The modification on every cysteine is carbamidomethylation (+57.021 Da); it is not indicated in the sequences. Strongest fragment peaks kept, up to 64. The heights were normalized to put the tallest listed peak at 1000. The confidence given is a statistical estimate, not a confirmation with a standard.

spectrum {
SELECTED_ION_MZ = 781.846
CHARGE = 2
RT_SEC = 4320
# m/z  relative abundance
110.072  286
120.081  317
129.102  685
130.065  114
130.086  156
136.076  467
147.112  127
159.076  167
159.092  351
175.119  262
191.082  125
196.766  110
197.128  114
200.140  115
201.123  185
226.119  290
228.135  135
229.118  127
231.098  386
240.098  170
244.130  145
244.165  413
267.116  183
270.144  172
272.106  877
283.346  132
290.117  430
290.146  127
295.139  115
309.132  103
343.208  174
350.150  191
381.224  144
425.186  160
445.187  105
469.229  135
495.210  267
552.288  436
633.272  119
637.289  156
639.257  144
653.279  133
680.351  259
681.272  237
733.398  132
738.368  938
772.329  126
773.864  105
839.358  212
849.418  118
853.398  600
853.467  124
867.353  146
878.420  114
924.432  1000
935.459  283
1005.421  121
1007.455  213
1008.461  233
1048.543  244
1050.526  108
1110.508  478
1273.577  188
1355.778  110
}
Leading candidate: GTMYWADWGNHPK (confidence 99%)
Mods: none | Formula: C72H95N19O19S | Theoretical neutral mass: 1561.6772 Da | Matched intensity: 55% | Bonds covered: 10 of 12 | Taxon: Dicentrarchus labrax | Observed mass: 1561.677 Da | Stretches of unproven order: G1-T2, G9-N10
Peak labels:
- 147.11: y1
- 244.17: y2
- 381.22: y3
- 552.29: y5
- 738.37: y6
- 853.40: y7
- 924.43: y8
- 1110.51: y9
- 1273.58: y10
- 637.29: y10²⁺
- 159.08: b2
- 290.12: b3
- 639.26: b5
- 129.10: y1-H2O
- 130.09: y1-NH3
- 272.11: b3-H2O
- 309.13: internal GNH
- 350.15: internal YW
- 495.21: internal WGNH
- 110.07: imm(H)
- 136.08: imm(Y)
- 159.09: imm(W)

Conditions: The biological source of the sample is Dicentrarchus labrax. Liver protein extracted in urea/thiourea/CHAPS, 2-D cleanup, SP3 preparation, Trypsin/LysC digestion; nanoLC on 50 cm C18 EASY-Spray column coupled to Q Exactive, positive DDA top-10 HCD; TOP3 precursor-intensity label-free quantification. Conditions of this sample: material: liver; time: 85 days of feeding. The protease used was trypsin. Acquisition instrument: Q Exactive.